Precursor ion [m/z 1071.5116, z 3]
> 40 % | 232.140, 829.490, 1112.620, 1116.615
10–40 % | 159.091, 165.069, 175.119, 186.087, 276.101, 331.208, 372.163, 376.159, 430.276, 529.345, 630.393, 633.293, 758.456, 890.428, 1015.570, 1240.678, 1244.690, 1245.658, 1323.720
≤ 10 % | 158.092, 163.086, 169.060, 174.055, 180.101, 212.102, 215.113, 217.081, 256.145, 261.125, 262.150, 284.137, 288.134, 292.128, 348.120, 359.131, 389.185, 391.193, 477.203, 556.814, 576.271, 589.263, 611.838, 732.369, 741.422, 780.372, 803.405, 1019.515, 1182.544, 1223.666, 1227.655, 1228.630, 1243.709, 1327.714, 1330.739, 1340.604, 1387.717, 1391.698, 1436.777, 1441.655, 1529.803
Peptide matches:
  GQW(kyn)LSGFFDYGSFSEIM(ox)QPWAQTVVVGR - 0.85
  something else - 0.15
Error: +1.8 ppm
Explained intensity: 68%
Cleavages seen: 17 of 27
Protein match: Acetyl-CoA carboxylase 1 (ACACA, Q13085)
Measured neutral mass: 3211.513 Da
Matched peaks: y1 +R 175.119, y2 +G 232.140, y3 +V 331.208, y4 +V 430.276, y5 +V 529.345, y6 +T 630.393, y7 +Q 758.456, y8 +A 829.490, y9 +W 1015.570, y10 +P 1112.620, y10++ 556.814, y11 +Q 1240.678, y12 +M(ox) 1387.717, b2 +GQ 186.087, b3 +W(kyn) 376.159, b5 +LS 576.271, b6 +G 633.293, b7 +F 780.372, y2-NH3 215.113, y7-NH3 741.422, y11-H2O++ 611.838, y12-CH4SO 1323.720, b2-NH3 169.060, b3-NH3 359.131, a2 158.092, internal SE 217.081, internal PW-CO 256.145, internal IM(ox) 261.125, internal M(ox)Q 276.101, internal PW 284.137, internal SGF 292.128, internal IM(ox)Q 389.185, internal SEIM(ox) 477.203, W immonium 159.091

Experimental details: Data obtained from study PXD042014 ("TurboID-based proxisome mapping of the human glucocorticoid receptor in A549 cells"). This sample is of Homo sapiens origin. Sample conditions: strain: A549; material: cells; extract: streptavidin pull-down of biotinylated proteins. The enzyme used for digestion was trypsin. Peptides were fragmented with HCD and the spectra were recorded on Q Exactive HF.